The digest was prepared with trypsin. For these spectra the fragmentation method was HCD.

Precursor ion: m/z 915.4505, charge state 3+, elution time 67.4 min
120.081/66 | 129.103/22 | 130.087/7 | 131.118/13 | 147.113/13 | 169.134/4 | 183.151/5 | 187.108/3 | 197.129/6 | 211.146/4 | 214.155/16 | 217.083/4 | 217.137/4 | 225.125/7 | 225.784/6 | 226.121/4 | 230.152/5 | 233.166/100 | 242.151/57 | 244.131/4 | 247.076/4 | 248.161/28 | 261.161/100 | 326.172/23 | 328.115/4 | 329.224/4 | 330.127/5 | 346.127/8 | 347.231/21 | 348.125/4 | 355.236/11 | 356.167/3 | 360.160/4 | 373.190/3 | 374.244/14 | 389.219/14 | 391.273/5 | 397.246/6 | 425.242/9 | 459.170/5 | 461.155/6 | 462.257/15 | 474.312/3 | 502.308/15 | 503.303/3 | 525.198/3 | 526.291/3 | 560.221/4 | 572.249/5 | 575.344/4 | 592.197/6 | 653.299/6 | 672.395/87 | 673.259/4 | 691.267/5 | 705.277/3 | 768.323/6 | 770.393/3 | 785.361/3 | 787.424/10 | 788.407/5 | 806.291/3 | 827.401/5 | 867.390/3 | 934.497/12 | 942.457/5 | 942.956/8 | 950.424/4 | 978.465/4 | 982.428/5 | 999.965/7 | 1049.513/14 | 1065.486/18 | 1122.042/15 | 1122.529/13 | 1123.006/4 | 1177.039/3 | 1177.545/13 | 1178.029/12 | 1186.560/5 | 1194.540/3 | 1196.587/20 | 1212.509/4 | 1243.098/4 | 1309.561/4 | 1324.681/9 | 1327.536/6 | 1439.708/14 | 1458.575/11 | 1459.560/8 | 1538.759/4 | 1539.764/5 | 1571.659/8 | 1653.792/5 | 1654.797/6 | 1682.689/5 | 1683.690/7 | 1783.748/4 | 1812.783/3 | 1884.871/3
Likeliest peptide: LFIQIMDTEDVDKFDFDPLDVTK
P(correct): 99%
PTMs: none | Formula: C125H190N26O41S | Calculated monoisotopic mass: 2743.3303 Da | Mass error: -0.2 ppm | Backbone bonds with an ion: 19 of 22 | Stretches of unproven order: L1-F2, T8-E9, D10-V11
Assignments:
- 233.166: a2
- 261.161: b2
- 672.395: y6
- 120.081: imm F
- 242.151: int. IQ
- 248.161: y2
- 326.172: int. DPL
- 129.103: y1-18
- 347.231: y3
- 1196.587: y10
- 1065.486: y18^2+
- 214.155: int. IQ-28
- 462.257: y4
- 502.308: b4
- 1122.042: y19^2+
- 389.219: int. FIQ
- 374.244: b3
- 1049.513: y9
- 1439.708: y12
- 147.113: y1
- 1177.545: y20-17^2+
- 934.497: y8
- 355.236: int. IQI
- 787.424: y7
- 1324.681: y11
- 425.242: int. PLDV
- 346.127: int. DTE
- 942.956: y16^2+ isotope
- 999.965: y17^2+
- 130.087: y1-17
- 461.155: int. DTED
- 1654.797: y14 isotope
- 942.457: y16^2+
- 183.151: int. PL-28
- 459.170: int. EDVD
- 230.152: y2-18
- 827.401: y14^2+
- 1653.792: y14
- 360.160: int. IMD
- 244.131: int. DK
- 328.115: int. DTE-18
- 247.076: int. MD
- 575.344: y5
- 348.125: int. MDT
- 211.146: int. PL
- 329.224: y3-18
- 217.083: int. DT
- 770.393: y7-17
- 526.291: int. PLDVT
- 373.190: int. QIM
- 1177.039: y20-18^2+
- 474.312: a4
- 525.198: int. FDFD